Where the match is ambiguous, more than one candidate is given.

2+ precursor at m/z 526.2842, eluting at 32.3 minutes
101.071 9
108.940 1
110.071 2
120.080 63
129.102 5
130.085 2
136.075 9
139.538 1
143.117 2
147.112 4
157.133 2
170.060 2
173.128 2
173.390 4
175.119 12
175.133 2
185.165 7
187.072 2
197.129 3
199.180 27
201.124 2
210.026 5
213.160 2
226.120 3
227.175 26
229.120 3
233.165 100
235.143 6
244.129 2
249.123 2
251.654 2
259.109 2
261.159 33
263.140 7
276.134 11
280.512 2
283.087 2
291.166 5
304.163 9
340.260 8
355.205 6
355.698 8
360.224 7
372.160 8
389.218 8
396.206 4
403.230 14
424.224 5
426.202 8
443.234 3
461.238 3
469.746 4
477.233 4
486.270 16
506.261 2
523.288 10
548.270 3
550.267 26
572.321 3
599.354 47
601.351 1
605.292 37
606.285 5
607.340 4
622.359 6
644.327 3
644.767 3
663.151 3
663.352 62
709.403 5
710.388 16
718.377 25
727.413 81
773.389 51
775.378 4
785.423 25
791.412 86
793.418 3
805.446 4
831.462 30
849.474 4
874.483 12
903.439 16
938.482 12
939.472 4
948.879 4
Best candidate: IFGTMINQK, 75%
Measured neutral mass: 1050.554 Da
Fragment assignments: 101.071 = Q immonium | 120.080 = F immonium | 129.102 = y_1-H2O | 130.085 = y_1-NH3 | 147.112 = y_1 | 233.165 = a_2 | 251.654 = y_4++ | 261.159 = b_2 | 389.218 = y_3 | 396.206 = y_7++ | 461.238 = y_8-NH3++ | 469.746 = y_8++ | 550.267 = b_5 | 663.352 = b_6 | 773.389 = y_7-H2O | 791.412 = y_7 | 938.482 = y_8

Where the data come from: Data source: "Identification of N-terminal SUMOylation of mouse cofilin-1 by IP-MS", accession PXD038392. The specimen is from Mus musculus. Conditions of this sample: strain: Neuro-2a; material: cells; time: 24 h post transfection; medium: DMEM high glucose with 10% FBS; extract: anti-cofilin-1 immunoprecipitate, trypsin digest. Protein cleavage by trypsin. Acquired on Q Exactive HF.